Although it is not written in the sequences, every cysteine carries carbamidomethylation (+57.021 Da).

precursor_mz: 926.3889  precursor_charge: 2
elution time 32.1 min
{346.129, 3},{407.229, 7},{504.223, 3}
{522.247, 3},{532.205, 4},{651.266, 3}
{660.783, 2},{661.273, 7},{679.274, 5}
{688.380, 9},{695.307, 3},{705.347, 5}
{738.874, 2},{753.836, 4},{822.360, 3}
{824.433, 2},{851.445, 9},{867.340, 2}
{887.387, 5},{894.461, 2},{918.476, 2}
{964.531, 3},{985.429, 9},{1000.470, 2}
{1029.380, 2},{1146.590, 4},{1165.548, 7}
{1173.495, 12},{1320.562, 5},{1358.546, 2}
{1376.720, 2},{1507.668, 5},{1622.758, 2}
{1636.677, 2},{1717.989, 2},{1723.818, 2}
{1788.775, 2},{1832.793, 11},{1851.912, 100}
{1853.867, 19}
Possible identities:
* ESEWFGMYQDGDPYK	99%
Formula: C84H110N18O28S
Monoisotopic mass: 1850.7458 Da
Error: +9.4 ppm
Bond coverage: 7 of 14
Precursor neutral mass: 1850.763 Da
Labelled peaks: 407.229: y3 +PYK, 522.247: y4 +D, 822.360: y7 +QDG, 985.429: y8 +Y, 1173.495: y10 +GM, 1320.562: y11 +F, 660.783: y11^2, 753.836: y12^2 +W, 346.129: b3 +ESE, 532.205: b4 +W, 679.274: b5 +F, 867.340: b7 +GM, 661.273: b5-H2O

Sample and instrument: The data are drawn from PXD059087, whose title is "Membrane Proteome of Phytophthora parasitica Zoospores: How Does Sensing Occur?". Taxonomy: Phytophthora nicotianae. Sample details: material: zoospore flagella membrane fraction; time: zoospore stage; medium: V8 liquid medium, then 2% water agar for 7 days, zoospores released in water; extract: membrane-enriched (Mem-PER), SDS-PAGE gel band in-gel tryptic digest. Proteins were subjected to digestion with trypsin. For these measurements the instrument was timsTOF Pro.